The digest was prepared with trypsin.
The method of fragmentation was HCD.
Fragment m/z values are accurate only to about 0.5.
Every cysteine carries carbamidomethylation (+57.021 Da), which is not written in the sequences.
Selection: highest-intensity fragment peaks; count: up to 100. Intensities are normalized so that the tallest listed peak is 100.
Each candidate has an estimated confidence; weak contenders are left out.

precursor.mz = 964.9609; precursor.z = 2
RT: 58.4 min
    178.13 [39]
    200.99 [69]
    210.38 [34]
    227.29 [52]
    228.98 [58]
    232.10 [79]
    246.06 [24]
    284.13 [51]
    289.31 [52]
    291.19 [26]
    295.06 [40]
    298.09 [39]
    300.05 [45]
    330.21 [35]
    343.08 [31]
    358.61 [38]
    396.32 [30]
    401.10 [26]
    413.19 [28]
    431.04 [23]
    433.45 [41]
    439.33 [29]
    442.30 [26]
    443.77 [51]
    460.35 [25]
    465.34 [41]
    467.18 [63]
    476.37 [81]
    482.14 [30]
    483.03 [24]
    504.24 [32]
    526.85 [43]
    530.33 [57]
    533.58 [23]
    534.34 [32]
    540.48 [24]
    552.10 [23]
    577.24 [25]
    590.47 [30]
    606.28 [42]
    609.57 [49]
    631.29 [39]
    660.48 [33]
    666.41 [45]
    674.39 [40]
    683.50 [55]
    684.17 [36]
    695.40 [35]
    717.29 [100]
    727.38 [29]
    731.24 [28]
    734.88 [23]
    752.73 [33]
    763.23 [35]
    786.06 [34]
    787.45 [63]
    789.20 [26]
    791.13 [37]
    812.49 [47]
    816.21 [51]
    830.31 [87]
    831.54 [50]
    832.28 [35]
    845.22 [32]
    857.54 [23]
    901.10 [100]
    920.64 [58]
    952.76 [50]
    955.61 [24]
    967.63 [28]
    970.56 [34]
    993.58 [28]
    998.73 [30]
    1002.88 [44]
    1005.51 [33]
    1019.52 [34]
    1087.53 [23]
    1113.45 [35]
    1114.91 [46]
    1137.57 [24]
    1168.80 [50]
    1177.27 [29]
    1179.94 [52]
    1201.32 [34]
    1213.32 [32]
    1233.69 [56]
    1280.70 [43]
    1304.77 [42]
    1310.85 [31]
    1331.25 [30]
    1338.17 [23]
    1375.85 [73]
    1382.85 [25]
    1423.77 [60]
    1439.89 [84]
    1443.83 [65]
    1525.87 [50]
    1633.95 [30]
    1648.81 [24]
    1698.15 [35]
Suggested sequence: GPEAAQAAM(+15.99)NAALIQEDGR, 99%
Calculated mass: 1927.9058 Da | Precursor mass error: +0.8 ppm | Share of listed intensity explained: 14% | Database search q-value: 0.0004 | Protein: Biopolymer transport protein, putative (DR_0456, Q9RX59) | Species: Deinococcus radiodurans
What each peak is:
y2 232.10
y4 476.37
y6 717.29
y7 830.31
y11 1233.69
y12 1304.77
y13 1375.85
b3 284.13